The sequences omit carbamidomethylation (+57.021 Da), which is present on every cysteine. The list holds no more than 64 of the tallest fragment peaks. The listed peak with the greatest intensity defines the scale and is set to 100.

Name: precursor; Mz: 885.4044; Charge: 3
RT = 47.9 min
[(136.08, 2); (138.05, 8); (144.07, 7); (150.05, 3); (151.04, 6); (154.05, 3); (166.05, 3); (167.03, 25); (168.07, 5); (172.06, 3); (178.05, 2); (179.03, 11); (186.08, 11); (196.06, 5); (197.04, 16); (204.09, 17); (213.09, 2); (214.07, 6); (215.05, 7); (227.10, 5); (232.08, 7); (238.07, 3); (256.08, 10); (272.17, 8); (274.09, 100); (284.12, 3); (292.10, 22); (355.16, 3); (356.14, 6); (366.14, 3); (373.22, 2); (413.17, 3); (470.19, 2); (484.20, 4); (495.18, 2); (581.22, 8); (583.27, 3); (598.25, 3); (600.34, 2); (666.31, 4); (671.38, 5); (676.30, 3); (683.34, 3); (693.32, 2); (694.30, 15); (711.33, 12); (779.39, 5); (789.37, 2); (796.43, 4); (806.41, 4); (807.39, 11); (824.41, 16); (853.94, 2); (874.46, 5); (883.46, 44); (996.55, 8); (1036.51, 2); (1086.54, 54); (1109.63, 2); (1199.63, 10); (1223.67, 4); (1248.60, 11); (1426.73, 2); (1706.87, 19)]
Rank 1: AGPEENLIPDAQVT[Glycan:O-HexNAc1Hex1NeuAc2]PR
Estimated probability: 0.90
Formula: C109H176N24O52
Precursor mass error: +1.8 ppm
Protein: Fibulin-2 (Fbln2, P37889)
Precursor neutral mass: 2653.191 Da
Order taken from the database: A1-E4, P9-D10, Q12-V13, P15-R16
Assigned peaks:
138.05,ox HexNAc fragment
144.07,ox HexNAc fragment
168.07,ox HexNAc-2H2O
186.08,ox HexNAc-H2O
204.09,ox HexNAc
213.09,internal PD
227.10,internal PE
272.17,y(2)
274.09,ox NeuAc-H2O
284.12,internal GPE
292.10,ox NeuAc
355.16,b(4)
356.14,internal PEE
366.14,ox HexHexNAc
373.22,y(3)
413.17,internal GPEE
470.19,internal PEEN
484.20,b(5)
581.22,b(6)-NH3
583.27,internal PEENL
598.25,b(6)
600.34,y(5)
671.38,y(6)
683.34,a(7)
693.32,b(7)-H2O
694.30,b(7)-NH3
711.33,b(7)
806.41,b(8)-H2O
807.39,b(8)-NH3
824.41,b(8)
853.94,Y0 2+
883.46,y(8)
996.55,y(9)
1109.63,y(10)
1223.67,y(11)
1706.87,Y0

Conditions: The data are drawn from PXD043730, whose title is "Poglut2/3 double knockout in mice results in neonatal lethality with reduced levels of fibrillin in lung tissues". The sample was taken from Mus musculus. Digestion enzyme: trypsin. The peptide ions were fragmented by HCD; the mass spectrometer was Q Exactive.